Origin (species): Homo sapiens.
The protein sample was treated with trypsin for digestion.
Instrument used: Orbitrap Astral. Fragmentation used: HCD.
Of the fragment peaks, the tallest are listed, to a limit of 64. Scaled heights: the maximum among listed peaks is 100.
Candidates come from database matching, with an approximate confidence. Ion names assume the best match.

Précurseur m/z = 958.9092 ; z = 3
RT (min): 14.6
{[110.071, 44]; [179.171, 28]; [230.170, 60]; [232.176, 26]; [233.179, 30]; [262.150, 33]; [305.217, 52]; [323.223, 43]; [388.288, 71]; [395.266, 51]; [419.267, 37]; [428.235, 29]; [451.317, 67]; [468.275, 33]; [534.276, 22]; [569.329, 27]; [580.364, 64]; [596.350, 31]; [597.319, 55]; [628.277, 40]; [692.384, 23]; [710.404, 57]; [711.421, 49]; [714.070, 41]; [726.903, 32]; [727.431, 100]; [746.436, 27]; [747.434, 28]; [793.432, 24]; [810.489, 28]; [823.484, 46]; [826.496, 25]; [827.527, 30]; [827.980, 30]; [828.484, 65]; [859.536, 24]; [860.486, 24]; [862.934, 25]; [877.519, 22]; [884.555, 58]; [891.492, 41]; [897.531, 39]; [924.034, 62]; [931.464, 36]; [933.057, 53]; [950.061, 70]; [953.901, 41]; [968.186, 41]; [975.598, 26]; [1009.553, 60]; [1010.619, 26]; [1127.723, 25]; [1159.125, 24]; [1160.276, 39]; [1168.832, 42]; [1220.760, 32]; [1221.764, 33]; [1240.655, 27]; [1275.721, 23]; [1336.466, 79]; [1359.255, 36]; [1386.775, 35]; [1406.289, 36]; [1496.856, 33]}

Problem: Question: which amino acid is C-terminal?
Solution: Lysine (K)

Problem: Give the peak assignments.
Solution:
y1	451.317
y2	580.364
y3	727.431
y4	826.496
y5	897.531
y6	1010.619
y8	1220.760
b1	468.275
b2	597.319
b3	710.404
b4	823.484
b6	1009.553
b9++	827.980
b11++	933.057
b3-H2O	692.384
b11-H2O++	924.034
a2	569.329
int. PIIA	395.266
tag ion	305.217
y8 13C	1221.764

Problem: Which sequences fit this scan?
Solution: (tmtpro)-YELIADVNK(tmtpro)PIIAVFEK(tmtpro) (near certain)

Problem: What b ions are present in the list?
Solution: b1, b2, b3, b4, b6, b9 and b11.